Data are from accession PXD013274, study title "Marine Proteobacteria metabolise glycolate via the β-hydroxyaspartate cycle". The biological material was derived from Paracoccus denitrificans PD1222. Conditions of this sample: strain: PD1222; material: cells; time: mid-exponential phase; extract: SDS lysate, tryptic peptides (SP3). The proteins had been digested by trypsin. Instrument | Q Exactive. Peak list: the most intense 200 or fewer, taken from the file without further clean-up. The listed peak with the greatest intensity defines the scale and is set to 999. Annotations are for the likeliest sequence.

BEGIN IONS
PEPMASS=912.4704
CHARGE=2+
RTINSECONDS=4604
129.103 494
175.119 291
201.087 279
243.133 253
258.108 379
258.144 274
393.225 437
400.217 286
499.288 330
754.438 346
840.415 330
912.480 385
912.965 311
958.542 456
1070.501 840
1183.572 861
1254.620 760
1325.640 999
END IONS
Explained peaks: 175.119 (y1), 201.087 (internal AE), 258.108 (internal EAG), 393.225 (y3), 400.217 (b4), 499.288 (b5), 754.438 (b8), 840.415 (y8), 1070.501 (y10), 1183.572 (y11), 1254.620 (y12), 1325.640 (y13)
Peptide: KAEAVAAITEAGGFDAFR
Confidence: 90%
Mods: none; Precursor error: +2.7 ppm; Protein: Xylose isomerase domain protein TIM barrel (Pden_1677, A1B2N0); Location: 142-159; Measured neutral mass: 1822.926 Da